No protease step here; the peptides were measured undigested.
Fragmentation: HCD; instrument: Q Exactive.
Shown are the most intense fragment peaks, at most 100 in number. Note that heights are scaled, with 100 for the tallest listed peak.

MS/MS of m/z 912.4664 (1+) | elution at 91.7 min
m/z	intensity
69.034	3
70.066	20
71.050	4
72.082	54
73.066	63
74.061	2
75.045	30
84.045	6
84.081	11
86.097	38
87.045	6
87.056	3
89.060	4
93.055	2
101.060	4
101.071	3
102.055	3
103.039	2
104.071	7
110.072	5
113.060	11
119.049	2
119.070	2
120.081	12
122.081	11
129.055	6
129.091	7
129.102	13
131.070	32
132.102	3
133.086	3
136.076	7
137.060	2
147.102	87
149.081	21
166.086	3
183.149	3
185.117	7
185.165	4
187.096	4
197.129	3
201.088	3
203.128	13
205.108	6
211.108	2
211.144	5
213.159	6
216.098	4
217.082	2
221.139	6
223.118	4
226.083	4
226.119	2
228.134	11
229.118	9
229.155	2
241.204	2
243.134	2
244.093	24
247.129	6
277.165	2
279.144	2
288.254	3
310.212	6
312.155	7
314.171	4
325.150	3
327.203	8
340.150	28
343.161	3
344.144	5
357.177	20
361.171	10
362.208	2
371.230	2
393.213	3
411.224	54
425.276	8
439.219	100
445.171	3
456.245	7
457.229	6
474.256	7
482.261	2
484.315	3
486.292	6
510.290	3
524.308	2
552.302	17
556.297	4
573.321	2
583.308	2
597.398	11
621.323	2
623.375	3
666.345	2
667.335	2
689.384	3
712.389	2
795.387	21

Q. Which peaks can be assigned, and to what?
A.
mz,ion
247.129,y2 +EV
361.171,y3 +N
474.256,y4 +L
573.321,y5 +V
340.150,b3 +(pyro)-QDI
439.219,b4 +V
552.302,b5 +L
666.345,b6 +N
795.387,b7 +E
229.118,y2-H2O
343.161,y3-H2O
456.245,y4-H2O
457.229,y4-NH3
556.297,y5-NH3
84.045,a1
312.155,a3
411.224,a4
524.308,a5
327.203,int(VLN)
357.177,int(LNE)
72.082,immonium V
86.097,immonium L/I
87.056,immonium N
101.071,immonium Q
102.055,immonium E

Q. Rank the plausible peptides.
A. {"(pyro)-QDIVLNEV": "near certain, 99%"}

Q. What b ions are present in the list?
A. b3, b4, b5, b6 and b7.

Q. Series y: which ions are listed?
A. y2, y3, y4 and y5.

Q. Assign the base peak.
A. That peak, m/z 439.219, is b4: the first 4 residues (QDIV), charge 1+.

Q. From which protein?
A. DNA polymerase beta (POLB, P06746), residues 159 to 166.